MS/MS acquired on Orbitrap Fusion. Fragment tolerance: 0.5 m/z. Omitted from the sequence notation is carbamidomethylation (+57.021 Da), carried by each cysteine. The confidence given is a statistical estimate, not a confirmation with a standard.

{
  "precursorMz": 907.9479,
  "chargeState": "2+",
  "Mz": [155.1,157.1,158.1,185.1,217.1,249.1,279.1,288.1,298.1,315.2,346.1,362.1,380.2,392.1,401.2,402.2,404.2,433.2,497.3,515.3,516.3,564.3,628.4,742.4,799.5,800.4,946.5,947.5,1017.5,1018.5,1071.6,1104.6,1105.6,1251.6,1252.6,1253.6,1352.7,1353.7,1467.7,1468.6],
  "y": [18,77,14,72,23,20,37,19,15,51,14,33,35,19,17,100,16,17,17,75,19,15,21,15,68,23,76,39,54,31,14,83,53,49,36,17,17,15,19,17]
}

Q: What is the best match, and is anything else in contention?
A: {"ALYDTFSAFGNILSCK[+8.0142]": 0.99}

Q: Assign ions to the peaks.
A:
y1 +K[+8.0142] 155.1
y2 +C 315.2
y3 +S 402.2
y4 +L 515.3
y5 +I 628.4
y6 +N 742.4
y7 +G 799.5
y8 +F 946.5
y9 +A 1017.5
y10 +S 1104.6
y11 +F 1251.6
y12 +T 1352.7
y13 +D 1467.7
b2 +AL 185.1
b5 +YDT 564.3
y2-NH3 298.1
y4-H2O 497.3
a2 157.1
y4 13C 516.3
y7 13C 800.4
y8 13C 947.5
y9 13C 1018.5
y10 13C 1105.6
y11 13C 1252.6
y12 13C 1353.7
y13 13C 1468.6